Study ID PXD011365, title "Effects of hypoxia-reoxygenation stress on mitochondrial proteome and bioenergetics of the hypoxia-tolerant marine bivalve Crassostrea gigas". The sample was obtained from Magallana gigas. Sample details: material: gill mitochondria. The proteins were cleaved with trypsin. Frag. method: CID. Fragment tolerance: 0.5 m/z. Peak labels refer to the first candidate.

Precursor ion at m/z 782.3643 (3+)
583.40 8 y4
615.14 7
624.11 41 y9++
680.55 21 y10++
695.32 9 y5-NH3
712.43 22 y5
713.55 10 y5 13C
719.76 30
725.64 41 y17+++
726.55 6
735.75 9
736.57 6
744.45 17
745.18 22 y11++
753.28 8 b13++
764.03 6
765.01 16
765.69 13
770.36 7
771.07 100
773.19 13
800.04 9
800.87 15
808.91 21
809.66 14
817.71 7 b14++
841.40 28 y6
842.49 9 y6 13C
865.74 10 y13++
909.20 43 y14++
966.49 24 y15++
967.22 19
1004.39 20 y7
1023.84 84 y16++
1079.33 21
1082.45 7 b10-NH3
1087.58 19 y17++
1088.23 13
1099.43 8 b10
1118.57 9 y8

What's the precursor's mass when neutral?
2344.071 Da, obtained as 3 × (m/z − 1.00728).

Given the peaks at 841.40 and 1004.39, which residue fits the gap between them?
The two peaks differ by 162.99; this matches tyrosine (Y), residue mass 163.06.

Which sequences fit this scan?
- GNQNDSIQEIKNYEENFFR (0.99)

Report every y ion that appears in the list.
y4, y5, y6, y7, y8, y9, y10, y11, y13, y14, y15, y16 and y17.

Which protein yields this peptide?
Dynamin-like GTPase OPA1, mitochondrial (CGI_10012557, K1QAA1), residues 538 to 556 (other genes whose proteins hold it: 2).

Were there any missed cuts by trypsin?
1 found, after K11.